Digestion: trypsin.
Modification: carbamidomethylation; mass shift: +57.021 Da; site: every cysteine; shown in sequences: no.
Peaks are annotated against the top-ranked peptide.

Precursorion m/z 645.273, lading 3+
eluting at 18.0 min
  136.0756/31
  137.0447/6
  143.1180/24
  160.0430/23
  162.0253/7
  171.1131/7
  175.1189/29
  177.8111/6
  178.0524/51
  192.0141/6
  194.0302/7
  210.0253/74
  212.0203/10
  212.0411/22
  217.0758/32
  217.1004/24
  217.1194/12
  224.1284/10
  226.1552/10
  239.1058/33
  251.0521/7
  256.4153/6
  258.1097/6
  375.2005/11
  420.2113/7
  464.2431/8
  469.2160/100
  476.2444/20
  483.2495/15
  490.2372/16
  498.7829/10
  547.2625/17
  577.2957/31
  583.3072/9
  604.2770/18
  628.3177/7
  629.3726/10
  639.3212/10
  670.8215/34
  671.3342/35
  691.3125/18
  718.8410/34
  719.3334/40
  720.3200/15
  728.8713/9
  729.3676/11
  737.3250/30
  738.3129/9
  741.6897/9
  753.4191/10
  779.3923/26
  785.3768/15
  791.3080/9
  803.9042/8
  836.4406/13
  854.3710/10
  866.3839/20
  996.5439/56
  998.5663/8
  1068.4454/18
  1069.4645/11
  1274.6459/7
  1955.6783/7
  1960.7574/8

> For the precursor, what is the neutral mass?
1932.797 Da = 3 × (m/z − 1.00728).

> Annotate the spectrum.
{"y1 +R": 175.12, "y3 +AE": 375.20, "y4 +T": 476.24, "y5 +T": 577.30, "y6 +C": 737.33, "b7": 719.33, "b8 +F": 866.38, "b10 +SD": 1068.45}

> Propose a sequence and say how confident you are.
1) KSSADTEFSDECTTAER, 0.99

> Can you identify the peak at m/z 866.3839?
Peak at m/z 866.3839, assigned b8: the first 8 residues (KSSADTEF), charge 1+.

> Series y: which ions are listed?
y1, y3, y4, y5 and y6.

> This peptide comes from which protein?
3'-5' RNA helicase YTHDC2 (YTHDC2, Q9H6S0), residues 1200 to 1216.

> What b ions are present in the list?
b7, b8 and b10.